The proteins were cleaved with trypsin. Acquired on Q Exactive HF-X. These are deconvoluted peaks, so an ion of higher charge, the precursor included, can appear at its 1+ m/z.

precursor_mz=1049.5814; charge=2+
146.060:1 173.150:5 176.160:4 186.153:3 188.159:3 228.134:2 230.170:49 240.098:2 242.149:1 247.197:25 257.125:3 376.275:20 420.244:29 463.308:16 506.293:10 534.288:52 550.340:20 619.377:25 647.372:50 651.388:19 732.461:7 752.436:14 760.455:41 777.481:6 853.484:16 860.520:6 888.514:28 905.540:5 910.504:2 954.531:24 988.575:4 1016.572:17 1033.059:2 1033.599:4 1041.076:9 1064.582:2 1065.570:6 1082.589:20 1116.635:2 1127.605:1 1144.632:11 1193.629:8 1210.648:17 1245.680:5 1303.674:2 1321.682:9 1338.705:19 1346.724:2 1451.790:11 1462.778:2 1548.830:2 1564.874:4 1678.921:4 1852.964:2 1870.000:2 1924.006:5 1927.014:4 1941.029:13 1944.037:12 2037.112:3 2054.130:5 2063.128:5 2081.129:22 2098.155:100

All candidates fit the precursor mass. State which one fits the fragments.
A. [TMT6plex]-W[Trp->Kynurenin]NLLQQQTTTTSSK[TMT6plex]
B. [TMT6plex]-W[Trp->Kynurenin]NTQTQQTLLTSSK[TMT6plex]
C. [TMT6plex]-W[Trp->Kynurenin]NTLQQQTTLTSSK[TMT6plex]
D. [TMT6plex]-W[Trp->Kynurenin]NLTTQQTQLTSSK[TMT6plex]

(A)
In terms of matched b and y ions, the counts are 23 for A, 9 for B, 9 for C and 11 for D.

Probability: 90%
Annotated peaks:
mz,ion
2098.155,precursor
534.288,b2
647.372,b3
230.170,tag ion
760.455,b4
420.244,b1
888.514,b5
619.377,a3
954.531,y7
376.275,y1
550.340,y3
1082.589,y8
651.388,y4
1338.705,y10
1210.648,y9
1016.572,b6
463.308,y2
853.484,y6
752.436,y5
1144.632,b7
1451.790,y11
506.293,a2
1041.076,precursor-NH3²⁺
1321.682,y10-NH3
1193.629,y9-NH3
732.461,a4
860.520,a5
1065.570,y8-NH3
1245.680,b8
1678.921,y13
988.575,a6
1564.874,y12
257.125,QQ internal
1064.582,y8-H2O
228.134,NL internal
1346.724,b9
1548.830,b11
1116.635,a7
242.149,LQ internal
1127.605,b7-NH3